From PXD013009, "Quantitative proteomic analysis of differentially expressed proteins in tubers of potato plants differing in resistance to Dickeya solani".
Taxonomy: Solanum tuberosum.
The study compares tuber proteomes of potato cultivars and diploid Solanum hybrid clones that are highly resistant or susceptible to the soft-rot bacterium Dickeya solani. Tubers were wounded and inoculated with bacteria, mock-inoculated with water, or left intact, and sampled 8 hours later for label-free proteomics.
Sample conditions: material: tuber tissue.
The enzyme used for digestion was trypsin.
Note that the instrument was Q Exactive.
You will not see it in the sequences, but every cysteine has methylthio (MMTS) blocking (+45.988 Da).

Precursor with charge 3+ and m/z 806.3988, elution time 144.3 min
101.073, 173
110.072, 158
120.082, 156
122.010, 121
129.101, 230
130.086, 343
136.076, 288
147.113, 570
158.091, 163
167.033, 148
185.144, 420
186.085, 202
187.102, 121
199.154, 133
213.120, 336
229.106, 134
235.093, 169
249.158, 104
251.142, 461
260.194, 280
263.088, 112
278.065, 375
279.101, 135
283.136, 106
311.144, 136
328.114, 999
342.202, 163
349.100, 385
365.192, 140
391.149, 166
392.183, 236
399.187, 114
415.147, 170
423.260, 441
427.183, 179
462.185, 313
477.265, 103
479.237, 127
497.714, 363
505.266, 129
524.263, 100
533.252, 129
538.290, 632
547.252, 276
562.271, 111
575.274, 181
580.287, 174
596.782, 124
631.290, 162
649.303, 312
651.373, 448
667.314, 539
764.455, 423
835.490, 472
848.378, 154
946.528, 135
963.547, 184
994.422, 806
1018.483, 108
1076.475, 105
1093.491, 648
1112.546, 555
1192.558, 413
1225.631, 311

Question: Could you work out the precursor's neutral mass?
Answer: Result 2416.175 Da; calc: (m/z − 1.00728) × 3.

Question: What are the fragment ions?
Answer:
mz,ion
147.11,y_1
260.19,y_2
423.26,y_3
538.29,y_4
651.37,y_5
764.46,y_6
835.49,y_7
963.55,y_8
1112.55,y_9
1225.63,y_10
365.19,b_3
479.24,b_4
580.29,b_5
667.31,b_6
994.42,b_9
497.71,b_9++
1093.49,b_10
547.25,b_10++
1192.56,b_11
596.78,b_11++
129.10,y_1-H2O
130.09,y_1-NH3
946.53,y_8-NH3
1018.48,y_18-NH3++
562.27,b_5-H2O
649.30,b_6-H2O
235.09,IC-CO internal
263.09,IC internal
328.11,PDD internal
342.20,LID internal
349.10,CQA internal
391.15,ICQ internal
392.18,IDY internal
415.15,SPDD internal
427.18,PDDV internal
462.19,ICQA internal
505.27,LIDY internal
110.07,immonium H
136.08,immonium Y

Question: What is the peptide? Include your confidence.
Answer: LHNNTSPDDVVICQALIDYIK, firm, 99%

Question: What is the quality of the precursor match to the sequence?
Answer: The computed m/z is 806.3995; the error is therefore -0.9 ppm.

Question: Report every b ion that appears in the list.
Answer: b3, b4, b5, b6, b9, b10 and b11.

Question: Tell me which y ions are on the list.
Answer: y1, y2, y3, y4, y5, y6, y7, y8, y9 and y10.

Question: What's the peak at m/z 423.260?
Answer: m/z 423.260 is due to y_3, that is, the last 3 residues (YIK), charge 1+.